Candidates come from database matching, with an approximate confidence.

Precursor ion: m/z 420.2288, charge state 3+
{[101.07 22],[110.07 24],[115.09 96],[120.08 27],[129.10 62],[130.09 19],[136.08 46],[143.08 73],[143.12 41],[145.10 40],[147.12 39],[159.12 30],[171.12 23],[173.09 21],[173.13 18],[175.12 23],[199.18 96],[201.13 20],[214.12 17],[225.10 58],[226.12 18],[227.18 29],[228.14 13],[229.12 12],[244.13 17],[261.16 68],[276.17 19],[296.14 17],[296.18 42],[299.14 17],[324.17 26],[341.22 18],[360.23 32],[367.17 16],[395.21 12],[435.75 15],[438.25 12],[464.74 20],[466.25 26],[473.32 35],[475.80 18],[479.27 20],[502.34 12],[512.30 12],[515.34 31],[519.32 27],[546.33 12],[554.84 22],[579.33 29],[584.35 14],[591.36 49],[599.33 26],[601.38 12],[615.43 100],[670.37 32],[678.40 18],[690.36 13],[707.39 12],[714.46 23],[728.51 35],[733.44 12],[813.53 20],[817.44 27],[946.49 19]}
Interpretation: AAAVEFASSHIR
How sure: 99%
Close rivals: n/a
Calculated mass: 1257.6466 Da
Mass error: +14.3 ppm
Intensity explained: 21%
Bonds covered: 8 of 11
Observed mass: 1257.665 Da
Peak assignments: y1 (175.12); y4 (512.30); y5 (599.33); y6 (670.37); y7 (817.44); y8 (946.49); b2 (143.08); b3 (214.12); y8-18(2+) (464.74); a2 (115.09); Imm-H (110.07); Imm-F (120.08)

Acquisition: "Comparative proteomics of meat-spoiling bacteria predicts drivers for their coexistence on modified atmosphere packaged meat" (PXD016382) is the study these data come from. Sample conditions: material: bacterial cells; medium: meat simulation medium; time: exponential growth phase. Digested with trypsin. Spectra were recorded on Q Exactive HF-X using HCD fragmentation.